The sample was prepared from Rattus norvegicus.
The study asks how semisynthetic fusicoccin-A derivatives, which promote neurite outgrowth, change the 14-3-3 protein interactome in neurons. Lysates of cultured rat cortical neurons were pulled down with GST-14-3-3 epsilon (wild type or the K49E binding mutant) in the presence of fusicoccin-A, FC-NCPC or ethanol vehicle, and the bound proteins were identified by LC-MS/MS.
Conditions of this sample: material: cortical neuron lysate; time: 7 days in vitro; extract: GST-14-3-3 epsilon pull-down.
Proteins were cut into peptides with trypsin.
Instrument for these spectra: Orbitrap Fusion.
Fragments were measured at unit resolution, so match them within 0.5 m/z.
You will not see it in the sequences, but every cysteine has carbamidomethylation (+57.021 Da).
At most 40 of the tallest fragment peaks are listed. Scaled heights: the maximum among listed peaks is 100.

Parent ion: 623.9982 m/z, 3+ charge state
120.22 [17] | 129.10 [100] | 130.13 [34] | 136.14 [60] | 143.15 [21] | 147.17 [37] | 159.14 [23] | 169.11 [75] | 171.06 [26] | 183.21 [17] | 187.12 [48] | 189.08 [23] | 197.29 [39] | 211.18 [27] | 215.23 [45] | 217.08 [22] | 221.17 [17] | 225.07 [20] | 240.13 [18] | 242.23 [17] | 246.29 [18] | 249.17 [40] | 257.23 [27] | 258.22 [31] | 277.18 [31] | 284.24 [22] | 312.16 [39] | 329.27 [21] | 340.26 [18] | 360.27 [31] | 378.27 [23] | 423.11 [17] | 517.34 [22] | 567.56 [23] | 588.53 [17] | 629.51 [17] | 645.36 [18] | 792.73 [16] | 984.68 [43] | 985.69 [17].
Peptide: STLPVDEGSPLEKLEQK
How sure: 90%
PTMs: none; Monoisotopic mass: 1868.9731 Da; Precursor error: -0.2 ppm; Bonds covered: 6 of 16; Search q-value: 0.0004; Protein match: Microtubule-associated protein 4 (Map4, Q5M7W5); Taxon: Rattus norvegicus; Neutral mass: 1868.973 Da
Labelled peaks:
* 129.10 = y1-H2O
* 147.17 = y1
* 171.06 = b2-H2O
* 189.08 = b2
* 257.23 = y2-H2O
* 284.24 = b3-H2O
* 329.27 = y8+++
* 517.34 = y4
* 629.51 = y11++
* 645.36 = y5
* 984.68 = y8
* 985.69 = y8 isotope